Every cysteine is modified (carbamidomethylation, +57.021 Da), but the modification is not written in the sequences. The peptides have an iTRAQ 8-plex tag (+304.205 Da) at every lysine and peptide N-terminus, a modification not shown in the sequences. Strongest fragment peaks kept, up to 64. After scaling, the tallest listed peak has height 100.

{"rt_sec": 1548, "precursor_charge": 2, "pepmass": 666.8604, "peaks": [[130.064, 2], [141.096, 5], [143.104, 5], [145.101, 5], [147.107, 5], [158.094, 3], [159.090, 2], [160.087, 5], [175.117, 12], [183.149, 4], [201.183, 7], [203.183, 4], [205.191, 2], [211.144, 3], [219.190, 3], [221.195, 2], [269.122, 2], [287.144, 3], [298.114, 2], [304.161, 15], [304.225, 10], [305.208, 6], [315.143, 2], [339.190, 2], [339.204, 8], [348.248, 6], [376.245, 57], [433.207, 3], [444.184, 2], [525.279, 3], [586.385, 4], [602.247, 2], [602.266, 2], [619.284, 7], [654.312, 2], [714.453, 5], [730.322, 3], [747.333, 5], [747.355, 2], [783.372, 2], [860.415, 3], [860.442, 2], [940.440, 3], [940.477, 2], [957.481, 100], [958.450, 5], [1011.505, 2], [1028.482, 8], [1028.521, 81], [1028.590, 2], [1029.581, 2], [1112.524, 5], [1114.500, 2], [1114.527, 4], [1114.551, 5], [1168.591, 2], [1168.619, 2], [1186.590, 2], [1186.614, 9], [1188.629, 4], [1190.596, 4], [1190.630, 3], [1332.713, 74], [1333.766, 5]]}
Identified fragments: y1-NH3 at 158.09; W immonium at 159.09; y1 at 175.12; internal PI-CO at 183.15; internal PI at 211.14; y2 at 304.16; internal QW at 315.14; internal PIQ at 339.20; a1 at 348.25; b1 at 376.25; y3 at 433.21; internal QWE at 444.18; internal PIQW at 525.28; b3 at 586.39; y4-NH3 at 602.27; y4 at 619.28; b4 at 714.45; y5-NH3 at 730.32; y5 at 747.33; internal PIQWEE at 783.37; y6 at 860.42; y7-NH3 at 940.44; y7 at 957.48; b6 at 1029.58; precursor at 1332.71
Interpretation: APIQWEER
Assignment confidence: near certain, 99%
Other candidates: nothing close
PTMs: only the fixed ones
Calculated monoisotopic mass: 1331.7141 Da
Mass error: -5.9 ppm
Intensity explained: 59%
Cleavages seen: 7 of 7
Observed mass: 1331.706 Da
Residues whose order the peaks leave open: none

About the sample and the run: In terms of species, the sample is from Mus musculus. Conditions of this sample: material: cultured fibroblast cells; time: 24 h treatment; medium: DMEM with 10% fetal bovine serum; mixed in run: normal NIH-3T3 and Ras-transformed NIH-3T3 cells treated with vehicle (DMSO), geldanamycin, PU-H71 or pochoxime A. Protease for the digest: trypsin. The instrument was TripleTOF 5600.